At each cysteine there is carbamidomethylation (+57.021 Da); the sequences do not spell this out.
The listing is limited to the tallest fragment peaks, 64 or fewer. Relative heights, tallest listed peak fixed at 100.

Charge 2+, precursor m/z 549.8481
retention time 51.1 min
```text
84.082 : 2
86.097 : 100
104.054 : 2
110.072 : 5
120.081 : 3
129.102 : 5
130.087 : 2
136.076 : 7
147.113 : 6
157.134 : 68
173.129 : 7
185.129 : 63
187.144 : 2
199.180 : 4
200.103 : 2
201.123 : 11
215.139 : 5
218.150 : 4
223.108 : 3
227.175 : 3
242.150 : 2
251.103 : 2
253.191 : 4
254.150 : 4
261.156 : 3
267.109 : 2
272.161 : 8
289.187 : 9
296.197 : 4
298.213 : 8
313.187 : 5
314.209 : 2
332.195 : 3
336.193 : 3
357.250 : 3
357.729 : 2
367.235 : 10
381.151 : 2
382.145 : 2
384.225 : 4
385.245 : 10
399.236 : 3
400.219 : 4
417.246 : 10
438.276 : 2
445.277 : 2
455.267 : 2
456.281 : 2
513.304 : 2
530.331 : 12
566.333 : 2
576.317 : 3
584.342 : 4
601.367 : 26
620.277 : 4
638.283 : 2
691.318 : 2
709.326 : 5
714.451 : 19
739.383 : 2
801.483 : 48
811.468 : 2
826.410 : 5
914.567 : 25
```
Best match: ALLSLAIQAAK
Certainty: 99%
Not ruled out: none
PTMs: none | Calculated mass: 1097.6808 Da | Mass error: +0.7 ppm | Intensity explained: 84% | Bond coverage: 9 of 10 | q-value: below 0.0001 | Protein: Phosphoenolpyruvate synthase (ppsA, A0A6L9JID2) | Protein positions: 733-743 | Neutral mass: 1097.682 Da
Fragment ions:
immonium K-NH3: 84.082
immonium L/I: 86.097
y_1-H2O: 129.102
y_1-NH3: 130.087
y_1: 147.113
a_2: 157.134
b_2: 185.129
internal LL-CO: 199.180
internal QA: 200.103
y_2-NH3: 201.123
y_2: 218.150
internal LL: 227.175
internal IQ: 242.150
y_3-NH3: 272.161
y_3: 289.187
internal LLS-H2O: 296.197
b_3: 298.213
internal AIQ: 313.187
internal LLS: 314.209
a_4: 357.250
y_7++: 357.729
b_4-H2O: 367.235
internal AIQA: 384.225
b_4: 385.245
y_4-H2O: 399.236
y_4-NH3: 400.219
y_4: 417.246
y_5-NH3: 513.304
y_5: 530.331
y_6-NH3: 584.342
y_6: 601.367
y_7: 714.451
y_8: 801.483
y_9: 914.567

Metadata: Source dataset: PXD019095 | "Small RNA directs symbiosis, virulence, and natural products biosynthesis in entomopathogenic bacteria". The sample is from Photorhabdus laumondii. The protease here was trypsin. The experiment used Q Exactive as its mass spectrometer.